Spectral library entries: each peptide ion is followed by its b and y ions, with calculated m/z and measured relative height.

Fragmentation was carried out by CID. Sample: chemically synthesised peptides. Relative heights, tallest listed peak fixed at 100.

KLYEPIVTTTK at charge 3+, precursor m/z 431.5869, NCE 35
147.113	1	y1
175.108	1	y3^2
203.128	1	b3^2
225.632	4	y4^2
242.186	1	b2
248.160	1	y2
267.650	1	b4^2
275.166	32	y5^2
316.176	13	b5^2
349.208	9	y3
372.718	34	b6^2
380.234	20	y7^2
444.755	2	y8^2
450.256	40	y4
472.776	6	b8^2
523.300	10	b9^2
526.287	3	y9^2
534.292	25	b4
549.324	100	y5
573.824	3	b10^2
582.829	2	y10^2
631.345	40	b5
662.408	3	y6
744.429	30	b6
759.461	1	y7
843.497	2	b7
888.504	1	y8
944.545	1	b8

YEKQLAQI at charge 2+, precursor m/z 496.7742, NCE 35
260.160	10	y2
275.137	1	b4^2
293.113	24	b2
331.198	13	y3
350.721	1	y6^2
367.198	9	b6^2
415.243	1	y7^2
421.208	4	b3
431.227	100	b7^2
444.282	3	y4
549.267	5	b4
572.340	3	y5
662.351	24	b5
700.435	48	y6
733.388	36	b6
829.478	3	y7
861.446	19	b7

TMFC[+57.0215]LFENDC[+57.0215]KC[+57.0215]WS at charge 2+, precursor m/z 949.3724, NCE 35
292.129	7	y2
380.164	3	b3
452.160	9	y3
485.181	1	y7^2
540.195	5	b4
580.255	11	y4
653.279	10	b5
723.796	4	b11^2
740.285	12	y5
759.794	5	y11^2
800.347	13	b6
803.811	47	b12^2
833.328	30	y12^2
855.312	13	y6
896.851	100	b13^2
898.849	2	y13^2
929.390	11	b7
969.355	18	y7
1043.432	6	b8
1098.398	20	y8
1158.459	11	b9
1245.466	18	y9
1318.490	8	b10
1358.550	5	y10
1446.585	19	b11
1518.581	5	y11
1606.616	30	b12
1665.649	1	y12

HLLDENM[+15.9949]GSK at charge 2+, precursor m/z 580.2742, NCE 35
234.145	4	y2
251.150	64	b2
291.166	2	y3
341.147	6	y6^2
364.234	6	b3
435.195	1	b7^2
438.202	1	y4
455.203	1	y8^2
463.705	1	b8^2
479.261	15	b4
507.221	1	b9^2
511.745	1	y9^2
552.245	7	y5
608.304	4	b5
681.287	17	y6
722.347	2	b6
796.314	27	y7
869.382	3	b7
909.398	100	y8
926.404	1	b8
1013.436	4	b9
1022.482	19	y9

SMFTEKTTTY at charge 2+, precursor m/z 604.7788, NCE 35
182.081	13	y1
219.080	20	b2
283.129	19	y2
307.163	1	y5^2
366.148	18	b3
384.177	4	y3
413.194	1	b7^2
422.208	2	y7^2
463.718	1	b8^2
467.196	14	b4
485.224	6	y4
495.743	80	y8^2
514.242	12	b9^2
561.263	6	y9^2
596.238	100	b5
613.319	22	y5
724.333	8	b6
742.362	30	y6
825.381	12	b7
843.409	63	y7
926.429	26	b8
990.478	88	y8
1027.476	50	b9
1121.518	1	y9

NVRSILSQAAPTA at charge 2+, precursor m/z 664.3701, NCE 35
191.103	1	y2
214.119	1	b2
288.155	39	y3
342.214	1	b6^2
359.193	6	y4
370.220	2	b3
430.230	2	y5
449.759	1	b8^2
457.252	1	b4
485.277	3	b9^2
520.796	8	b10^2
558.288	3	y6
569.322	7	b11^2
570.336	6	b5
607.349	2	y12^2
619.846	39	b12^2
645.320	12	y7
683.420	13	b6
758.404	3	y8
770.452	4	b7
871.488	1	y9
898.510	7	b8
958.520	1	y10
969.548	16	b9
1040.585	100	b10
1114.621	1	y11
1137.637	1	b11
1213.690	1	y12
1238.685	1	b12

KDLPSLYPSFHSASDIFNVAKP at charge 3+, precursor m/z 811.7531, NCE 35
244.129	1	b2
244.166	1	y2
315.203	1	y3
327.695	1	b6^2
357.213	4	b3
409.226	1	b7^2
414.271	1	y4
452.250	1	y8^2
454.266	1	b4
501.269	1	b9^2
528.314	2	y5
531.285	1	y10^2
541.298	5	b5
574.801	3	y11^2
574.803	3	b10^2
643.330	12	y12^2
643.332	12	b11^2
654.382	6	b6
675.382	5	y6
686.848	9	b12^2
722.367	12	b13^2
760.381	3	y14^2
765.883	12	b14^2
788.466	14	y7
817.445	4	b7
823.396	3	b15^2
879.938	19	b16^2
890.439	5	y16^2
903.493	4	y8
914.498	2	b8
953.473	6	b17^2
990.497	9	y18^2
990.525	9	y9
1001.530	6	b9
1010.494	8	b18^2
1039.023	23	y19^2
1060.028	36	b19^2
1061.563	9	y10
1095.547	100	b20^2
1095.565	100	y20^2
1148.595	12	y11
1148.599	12	b10
1153.079	14	y21^2
1159.594	23	b21^2
1285.654	1	y12
1285.658	1	b11
1372.690	1	b12
1519.754	1	y14
1616.807	1	y15